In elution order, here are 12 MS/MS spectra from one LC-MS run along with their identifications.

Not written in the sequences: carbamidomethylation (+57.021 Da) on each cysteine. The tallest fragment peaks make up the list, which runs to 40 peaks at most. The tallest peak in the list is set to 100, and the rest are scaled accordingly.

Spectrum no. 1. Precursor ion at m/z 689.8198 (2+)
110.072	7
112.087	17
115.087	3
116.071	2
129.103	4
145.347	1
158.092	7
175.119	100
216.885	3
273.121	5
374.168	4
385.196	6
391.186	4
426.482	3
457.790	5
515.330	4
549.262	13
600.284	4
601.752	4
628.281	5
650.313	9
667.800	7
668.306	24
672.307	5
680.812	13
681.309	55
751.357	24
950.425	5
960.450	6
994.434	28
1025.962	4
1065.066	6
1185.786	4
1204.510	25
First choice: NNRNETTSATDR
Confidence: 99%
Modifications: none
Calculated monoisotopic mass: 1377.6233 Da
Precursor neutral mass: 1377.625 Da
Annotation:
110.072	7	?
112.087	17	R-NH3 immonium
115.087	3	?
116.071	2	?
129.103	4	?
145.347	1	?
158.092	7	y1-NH3
175.119	100	y1
216.885	3	?
273.121	5	y2-NH3
374.168	4	y3-NH3
385.196	6	b3
391.186	4	y3
426.482	3	?
457.790	5	?
515.330	4	?
549.262	13	y5
600.284	4	a5
601.752	4	?
628.281	5	b5
650.313	9	y6
667.800	7	?
668.306	24	?
672.307	5	?
680.812	13	parent-H2O++
681.309	55	parent-NH3++
751.357	24	y7
950.425	5	?
960.450	6	?
994.434	28	y9
1025.962	4	?
1065.066	6	?
1185.786	4	?
1204.510	25	b11

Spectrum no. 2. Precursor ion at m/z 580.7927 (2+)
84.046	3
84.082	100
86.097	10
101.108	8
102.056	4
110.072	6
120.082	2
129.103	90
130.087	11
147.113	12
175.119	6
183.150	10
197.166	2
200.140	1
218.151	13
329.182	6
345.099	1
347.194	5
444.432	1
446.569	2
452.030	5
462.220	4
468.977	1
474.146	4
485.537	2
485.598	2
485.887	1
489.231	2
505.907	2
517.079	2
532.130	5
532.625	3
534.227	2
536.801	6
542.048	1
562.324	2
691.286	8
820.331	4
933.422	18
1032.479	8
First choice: KVLENDDEAK
Confidence: 99%
Modifications: none
Calculated monoisotopic mass: 1159.5721 Da
Precursor neutral mass: 1159.571 Da
Annotation:
84.046	3	E-H2O immonium
84.082	100	K-NH3 immonium
86.097	10	L/I immonium
101.108	8	a1
102.056	4	E immonium
110.072	6	?
120.082	2	?
129.103	90	y1-H2O
130.087	11	y1-NH3
147.113	12	y1
175.119	6	?
183.150	10	?
197.166	2	?
200.140	1	y2-H2O
218.151	13	y2
329.182	6	y3-H2O
345.099	1	?
347.194	5	y3
444.432	1	?
446.569	2	?
452.030	5	?
462.220	4	y4
468.977	1	?
474.146	4	internal ENDD
485.537	2	?
485.598	2	?
485.887	1	?
489.231	2	?
505.907	2	?
517.079	2	?
532.130	5	?
532.625	3	?
534.227	2	?
536.801	6	?
542.048	1	?
562.324	2	?
691.286	8	y6
820.331	4	y7
933.422	18	y8
1032.479	8	y9

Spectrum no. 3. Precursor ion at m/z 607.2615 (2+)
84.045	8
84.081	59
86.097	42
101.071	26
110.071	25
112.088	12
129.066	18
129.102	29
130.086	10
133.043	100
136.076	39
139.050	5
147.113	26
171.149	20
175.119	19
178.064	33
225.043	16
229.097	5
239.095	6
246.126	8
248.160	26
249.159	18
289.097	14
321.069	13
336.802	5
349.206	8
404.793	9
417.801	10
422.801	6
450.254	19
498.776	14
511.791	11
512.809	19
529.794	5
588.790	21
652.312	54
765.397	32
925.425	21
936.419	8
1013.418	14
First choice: GACCLSDTTTK
Confidence: 99%
Modifications: only the fixed ones
Calculated monoisotopic mass: 1212.5115 Da
Precursor neutral mass: 1212.508 Da
Annotation:
84.045	8	?
84.081	59	K-NH3 immonium
86.097	42	L/I immonium
101.071	26	a2
110.071	25	?
112.088	12	?
129.066	18	b2
129.102	29	y1-H2O
130.086	10	y1-NH3
133.043	100	C(cam) immonium
136.076	39	?
139.050	5	?
147.113	26	y1
171.149	20	?
175.119	19	?
178.064	33	?
225.043	16	?
229.097	5	?
239.095	6	?
246.126	8	?
248.160	26	y2
249.159	18	?
289.097	14	b3
321.069	13	?
336.802	5	?
349.206	8	y3
404.793	9	?
417.801	10	?
422.801	6	?
450.254	19	y4
498.776	14	?
511.791	11	?
512.809	19	?
529.794	5	?
588.790	21	?
652.312	54	y6
765.397	32	y7
925.425	21	y8
936.419	8	?
1013.418	14	?

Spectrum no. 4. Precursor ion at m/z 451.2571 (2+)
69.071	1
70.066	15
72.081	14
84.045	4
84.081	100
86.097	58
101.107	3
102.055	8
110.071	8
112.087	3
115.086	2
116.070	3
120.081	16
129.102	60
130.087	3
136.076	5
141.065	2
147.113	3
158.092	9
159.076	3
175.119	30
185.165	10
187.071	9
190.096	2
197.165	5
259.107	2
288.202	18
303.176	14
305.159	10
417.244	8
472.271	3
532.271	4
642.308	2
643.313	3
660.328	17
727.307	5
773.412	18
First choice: KLQDEIR
Confidence: 99%
Modifications: none
Calculated monoisotopic mass: 900.5029 Da
Precursor neutral mass: 900.500 Da
Annotation:
69.071	1	?
70.066	15	?
72.081	14	?
84.045	4	E-H2O immonium
84.081	100	K-NH3 immonium
86.097	58	L/I immonium
101.107	3	a1
102.055	8	E immonium
110.071	8	?
112.087	3	R-NH3 immonium
115.086	2	?
116.070	3	?
120.081	16	?
129.102	60	?
130.087	3	?
136.076	5	?
141.065	2	?
147.113	3	?
158.092	9	y1-NH3
159.076	3	?
175.119	30	y1
185.165	10	?
187.071	9	?
190.096	2	?
197.165	5	?
259.107	2	?
288.202	18	y2
303.176	14	?
305.159	10	?
417.244	8	y3
472.271	3	?
532.271	4	y4
642.308	2	?
643.313	3	?
660.328	17	y5
727.307	5	?
773.412	18	y6

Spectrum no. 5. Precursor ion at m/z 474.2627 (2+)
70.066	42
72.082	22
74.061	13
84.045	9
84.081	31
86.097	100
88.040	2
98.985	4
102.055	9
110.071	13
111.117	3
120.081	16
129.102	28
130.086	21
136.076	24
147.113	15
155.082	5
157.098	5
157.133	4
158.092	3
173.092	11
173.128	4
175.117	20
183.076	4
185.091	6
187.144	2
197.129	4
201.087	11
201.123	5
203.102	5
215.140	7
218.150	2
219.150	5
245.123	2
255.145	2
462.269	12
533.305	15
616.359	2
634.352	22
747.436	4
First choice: EAITASISR
Confidence: 99%
Modifications: none
Calculated monoisotopic mass: 946.5084 Da
Precursor neutral mass: 946.511 Da
Annotation:
70.066	42	?
72.082	22	?
74.061	13	T immonium
84.045	9	E-H2O immonium
84.081	31	?
86.097	100	L/I immonium
88.040	2	?
98.985	4	?
102.055	9	a1
110.071	13	?
111.117	3	?
120.081	16	?
129.102	28	?
130.086	21	?
136.076	24	?
147.113	15	?
155.082	5	?
157.098	5	?
157.133	4	?
158.092	3	y1-NH3
173.092	11	a2
173.128	4	internal SI-CO
175.117	20	y1
183.076	4	b2-H2O
185.091	6	?
187.144	2	internal IT-CO
197.129	4	internal IT-H2O
201.087	11	b2
201.123	5	internal SI
203.102	5	?
215.140	7	internal IT
218.150	2	?
219.150	5	?
245.123	2	y2-NH3
255.145	2	?
462.269	12	y4
533.305	15	y5
616.359	2	?
634.352	22	y6
747.436	4	y7

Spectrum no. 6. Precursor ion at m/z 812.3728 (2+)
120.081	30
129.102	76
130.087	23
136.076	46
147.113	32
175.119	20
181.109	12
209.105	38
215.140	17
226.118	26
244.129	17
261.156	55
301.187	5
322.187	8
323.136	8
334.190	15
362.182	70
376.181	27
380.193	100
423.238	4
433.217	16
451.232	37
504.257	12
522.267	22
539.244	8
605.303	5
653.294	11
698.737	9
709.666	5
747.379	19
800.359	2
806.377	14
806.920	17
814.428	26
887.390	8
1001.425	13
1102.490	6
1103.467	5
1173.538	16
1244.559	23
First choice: ELHAATNSFNYDNK
Confidence: 99%
Modifications: none
Calculated monoisotopic mass: 1622.7325 Da
Precursor neutral mass: 1622.731 Da
Annotation:
120.081	30	F immonium
129.102	76	y1-H2O
130.087	23	y1-NH3
136.076	46	Y immonium
147.113	32	y1
175.119	20	?
181.109	12	internal HA-CO
209.105	38	internal HA
215.140	17	a2
226.118	26	?
244.129	17	y2-NH3
261.156	55	y2
301.187	5	?
322.187	8	internal LHA
323.136	8	?
334.190	15	?
362.182	70	b3-H2O
376.181	27	y3
380.193	100	b3
423.238	4	a4
433.217	16	b4-H2O
451.232	37	b4
504.257	12	b5-H2O
522.267	22	b5
539.244	8	y4
605.303	5	b6-H2O
653.294	11	y5
698.737	9	?
709.666	5	?
747.379	19	?
800.359	2	y6
806.377	14	b8-H2O
806.920	17	?
814.428	26	?
887.390	8	y7
1001.425	13	y8
1102.490	6	y9
1103.467	5	?
1173.538	16	y10
1244.559	23	y11

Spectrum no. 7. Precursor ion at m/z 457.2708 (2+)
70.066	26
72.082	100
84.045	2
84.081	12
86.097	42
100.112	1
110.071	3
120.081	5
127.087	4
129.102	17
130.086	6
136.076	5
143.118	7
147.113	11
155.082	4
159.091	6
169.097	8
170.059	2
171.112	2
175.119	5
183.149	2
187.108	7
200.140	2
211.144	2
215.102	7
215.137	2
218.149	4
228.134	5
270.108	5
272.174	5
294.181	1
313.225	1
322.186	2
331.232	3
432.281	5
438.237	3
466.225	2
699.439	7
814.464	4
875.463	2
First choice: VDGPLTLAK
Confidence: 99%
Modifications: none
Calculated monoisotopic mass: 912.5280 Da
Precursor neutral mass: 912.527 Da
Annotation:
70.066	26	P immonium
72.082	100	V immonium
84.045	2	?
84.081	12	K-NH3 immonium
86.097	42	L/I immonium
100.112	1	?
110.071	3	?
120.081	5	?
127.087	4	internal GP-CO
129.102	17	y1-H2O
130.086	6	y1-NH3
136.076	5	?
143.118	7	?
147.113	11	y1
155.082	4	internal GP
159.091	6	?
169.097	8	?
170.059	2	?
171.112	2	?
175.119	5	?
183.149	2	internal PL-CO
187.108	7	a2
200.140	2	y2-H2O
211.144	2	internal PL
215.102	7	b2
215.137	2	internal LT
218.149	4	y2
228.134	5	?
270.108	5	internal DGP
272.174	5	?
294.181	1	?
313.225	1	y3-H2O
322.186	2	?
331.232	3	y3
432.281	5	y4
438.237	3	?
466.225	2	?
699.439	7	y7
814.464	4	y8
875.463	2	?

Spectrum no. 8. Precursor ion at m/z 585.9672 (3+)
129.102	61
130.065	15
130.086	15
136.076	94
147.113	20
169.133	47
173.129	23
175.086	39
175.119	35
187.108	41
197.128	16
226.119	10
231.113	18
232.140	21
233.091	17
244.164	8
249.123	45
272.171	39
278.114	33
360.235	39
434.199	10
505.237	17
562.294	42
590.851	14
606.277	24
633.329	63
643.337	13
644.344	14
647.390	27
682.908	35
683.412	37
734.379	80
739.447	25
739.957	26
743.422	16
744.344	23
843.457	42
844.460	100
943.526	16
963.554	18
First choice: EFIDKEFITASDGRK
Confidence: 90%
Modifications: none
Calculated monoisotopic mass: 1754.8839 Da
Precursor neutral mass: 1754.880 Da
Annotation:
129.102	61	y1-H2O
130.065	15	?
130.086	15	y1-NH3
136.076	94	?
147.113	20	y1
169.133	47	?
173.129	23	?
175.086	39	?
175.119	35	?
187.108	41	?
197.128	16	?
226.119	10	?
231.113	18	?
232.140	21	?
233.091	17	?
244.164	8	?
249.123	45	a2
272.171	39	?
278.114	33	?
360.235	39	y3
434.199	10	?
505.237	17	?
562.294	42	y5
590.851	14	?
606.277	24	?
633.329	63	b5
643.337	13	?
644.344	14	?
647.390	27	?
682.908	35	?
683.412	37	?
734.379	80	y7
739.447	25	?
739.957	26	?
743.422	16	?
744.344	23	?
843.457	42	?
844.460	100	?
943.526	16	?
963.554	18	?

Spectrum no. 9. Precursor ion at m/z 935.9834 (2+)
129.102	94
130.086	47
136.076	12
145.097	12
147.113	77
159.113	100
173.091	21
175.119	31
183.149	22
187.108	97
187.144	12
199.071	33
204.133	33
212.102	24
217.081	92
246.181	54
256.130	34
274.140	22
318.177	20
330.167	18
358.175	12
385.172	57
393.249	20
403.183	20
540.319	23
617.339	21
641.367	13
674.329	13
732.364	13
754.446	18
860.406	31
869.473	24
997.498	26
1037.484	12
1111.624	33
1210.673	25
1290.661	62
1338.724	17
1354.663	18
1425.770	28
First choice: ATGSESGAVNKDLTFFVK
Confidence: 99%
Modifications: none
Calculated monoisotopic mass: 1869.9472 Da
Precursor neutral mass: 1869.952 Da
Annotation:
129.102	94	y1-H2O
130.086	47	y1-NH3
136.076	12	?
145.097	12	a2
147.113	77	y1
159.113	100	?
173.091	21	b2
175.119	31	?
183.149	22	?
187.108	97	?
187.144	12	?
199.071	33	?
204.133	33	?
212.102	24	b3-H2O
217.081	92	?
246.181	54	y2
256.130	34	?
274.140	22	?
318.177	20	?
330.167	18	internal DLT
358.175	12	?
385.172	57	?
393.249	20	y3
403.183	20	?
540.319	23	y4
617.339	21	?
641.367	13	y5
674.329	13	?
732.364	13	?
754.446	18	y6
860.406	31	?
869.473	24	y7
997.498	26	?
1037.484	12	?
1111.624	33	y9
1210.673	25	y10
1290.661	62	?
1338.724	17	y12
1354.663	18	?
1425.770	28	y13

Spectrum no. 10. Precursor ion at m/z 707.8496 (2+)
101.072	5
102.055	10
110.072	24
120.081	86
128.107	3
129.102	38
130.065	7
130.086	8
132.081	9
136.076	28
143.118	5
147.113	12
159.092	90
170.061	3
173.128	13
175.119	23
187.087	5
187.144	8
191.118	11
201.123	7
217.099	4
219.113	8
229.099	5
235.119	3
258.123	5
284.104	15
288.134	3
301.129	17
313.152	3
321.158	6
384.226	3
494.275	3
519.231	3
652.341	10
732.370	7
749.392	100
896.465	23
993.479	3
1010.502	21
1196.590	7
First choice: FAWNFPGTGVYR
Confidence: 99%
Modifications: none
Calculated monoisotopic mass: 1413.6830 Da
Precursor neutral mass: 1413.685 Da
Annotation:
101.072	5	?
102.055	10	?
110.072	24	?
120.081	86	F immonium
128.107	3	?
129.102	38	?
130.065	7	?
130.086	8	?
132.081	9	?
136.076	28	Y immonium
143.118	5	?
147.113	12	?
159.092	90	W immonium
170.061	3	?
173.128	13	?
175.119	23	y1
187.087	5	?
187.144	8	?
191.118	11	a2
201.123	7	?
217.099	4	?
219.113	8	b2
229.099	5	?
235.119	3	?
258.123	5	internal AW
284.104	15	?
288.134	3	?
301.129	17	internal WN
313.152	3	internal PGTG
321.158	6	y2-NH3
384.226	3	?
494.275	3	y4
519.231	3	b4
652.341	10	y6
732.370	7	y7-NH3
749.392	100	y7
896.465	23	y8
993.479	3	y9-NH3
1010.502	21	y9
1196.590	7	y10

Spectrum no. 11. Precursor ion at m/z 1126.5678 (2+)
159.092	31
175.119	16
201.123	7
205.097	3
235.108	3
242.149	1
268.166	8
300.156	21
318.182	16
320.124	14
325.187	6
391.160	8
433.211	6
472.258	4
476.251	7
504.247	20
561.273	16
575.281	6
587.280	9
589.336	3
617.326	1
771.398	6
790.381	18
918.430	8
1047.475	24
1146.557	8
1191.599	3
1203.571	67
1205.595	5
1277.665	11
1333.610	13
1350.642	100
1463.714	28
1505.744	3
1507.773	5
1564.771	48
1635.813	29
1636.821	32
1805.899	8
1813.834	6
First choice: IADFGLATIFGVEQTQGNTNR
Confidence: 99%
Modifications: none
Calculated monoisotopic mass: 2251.1233 Da
Precursor neutral mass: 2251.121 Da
Annotation:
159.092	31	?
175.119	16	y1
201.123	7	?
205.097	3	internal FG
235.108	3	?
242.149	1	internal GLA
268.166	8	?
300.156	21	b3
318.182	16	internal FGL
320.124	14	internal DFG
325.187	6	?
391.160	8	internal ADFG
433.211	6	internal DFGL
472.258	4	?
476.251	7	a5
504.247	20	b5
561.273	16	y5
575.281	6	?
587.280	9	?
589.336	3	a6
617.326	1	b6
771.398	6	b8-H2O
790.381	18	y7
918.430	8	y8
1047.475	24	y9
1146.557	8	y10
1191.599	3	?
1203.571	67	y11
1205.595	5	?
1277.665	11	?
1333.610	13	y12-NH3
1350.642	100	y12
1463.714	28	y13
1505.744	3	?
1507.773	5	?
1564.771	48	y14
1635.813	29	y15
1636.821	32	y15 isotope
1805.899	8	y17
1813.834	6	?

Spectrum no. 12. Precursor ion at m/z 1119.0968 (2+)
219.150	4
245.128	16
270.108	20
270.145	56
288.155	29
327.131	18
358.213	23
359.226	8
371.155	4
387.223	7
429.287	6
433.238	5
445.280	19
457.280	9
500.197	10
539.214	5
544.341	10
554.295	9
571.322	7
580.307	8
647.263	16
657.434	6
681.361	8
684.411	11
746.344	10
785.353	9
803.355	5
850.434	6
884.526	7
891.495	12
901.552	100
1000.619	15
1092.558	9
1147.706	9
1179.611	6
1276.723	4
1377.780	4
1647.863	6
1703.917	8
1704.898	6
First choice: SSIVFGPGDTEFVPFLVNLAK
Confidence: 99%
Modifications: none
Calculated monoisotopic mass: 2236.1780 Da
Precursor neutral mass: 2236.179 Da
Annotation:
219.150	4	?
245.128	16	internal PF
270.108	20	internal PGD
270.145	56	b3-H2O
288.155	29	b3
327.131	18	internal GPGD
358.213	23	internal PFL
359.226	8	?
371.155	4	internal PGDT
387.223	7	b4
429.287	6	?
433.238	5	?
445.280	19	y4
457.280	9	internal VPFL
500.197	10	internal PGDTE
539.214	5	?
544.341	10	y5
554.295	9	?
571.322	7	internal PFLVN
580.307	8	?
647.263	16	?
657.434	6	y6
681.361	8	?
684.411	11	internal PFLVNL
746.344	10	?
785.353	9	?
803.355	5	?
850.434	6	?
884.526	7	y8-NH3
891.495	12	?
901.552	100	y8
1000.619	15	y9
1092.558	9	?
1147.706	9	y10
1179.611	6	?
1276.723	4	y11
1377.780	4	y12
1647.863	6	?
1703.917	8	y16
1704.898	6	?

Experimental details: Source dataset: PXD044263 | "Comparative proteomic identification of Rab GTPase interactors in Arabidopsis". Taxonomy: Arabidopsis thaliana. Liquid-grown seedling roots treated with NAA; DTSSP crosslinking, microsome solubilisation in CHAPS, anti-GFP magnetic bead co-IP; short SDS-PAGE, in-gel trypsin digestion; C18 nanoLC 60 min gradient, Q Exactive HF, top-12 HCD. Recorded for this sample: strain: Col-0; material: roots; treatment: naphthyl acetic acid; dose: 5 µM; time: 3 days after treatment (17 days growth); medium: 0.3x Murashige and Skoog, 1% sucrose, liquid; extract: anti-GFP co-immunoprecipitation of crosslinked microsomes. Digest: trypsin.